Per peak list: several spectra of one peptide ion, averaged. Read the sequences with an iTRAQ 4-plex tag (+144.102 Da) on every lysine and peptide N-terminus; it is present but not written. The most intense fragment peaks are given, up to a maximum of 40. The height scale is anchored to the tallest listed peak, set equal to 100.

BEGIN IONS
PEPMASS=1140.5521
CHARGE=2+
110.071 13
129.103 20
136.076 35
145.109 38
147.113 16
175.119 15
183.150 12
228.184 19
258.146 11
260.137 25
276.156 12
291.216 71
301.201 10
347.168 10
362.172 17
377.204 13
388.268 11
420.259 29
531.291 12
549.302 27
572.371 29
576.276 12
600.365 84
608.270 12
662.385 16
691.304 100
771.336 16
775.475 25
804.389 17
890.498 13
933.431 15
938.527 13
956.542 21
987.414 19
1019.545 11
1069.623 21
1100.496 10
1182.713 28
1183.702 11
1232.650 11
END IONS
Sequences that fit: {"DSTQDIEDNVEDLIEEK": 0.99}
Theoretical neutral mass: 2279.0896 Da
Matched intensity: 48%
Bond coverage: 14 of 16
Fragment assignments: y1+ (291.216); y2+ (420.259); y3+ (549.302); y4+ (662.385); y5+ (775.475); y6+ (890.498); y7+ (1019.545); y9+ (1232.650); b1+ (260.137); b2+ (347.168); b4+ (576.276); b5+ (691.304); b6+ (804.389); b7+ (933.431); y3-H2O+ (531.291); tag ion (145.109)

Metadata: Sample source (organism): Plasmodium falciparum. Acquired with HCD fragmentation.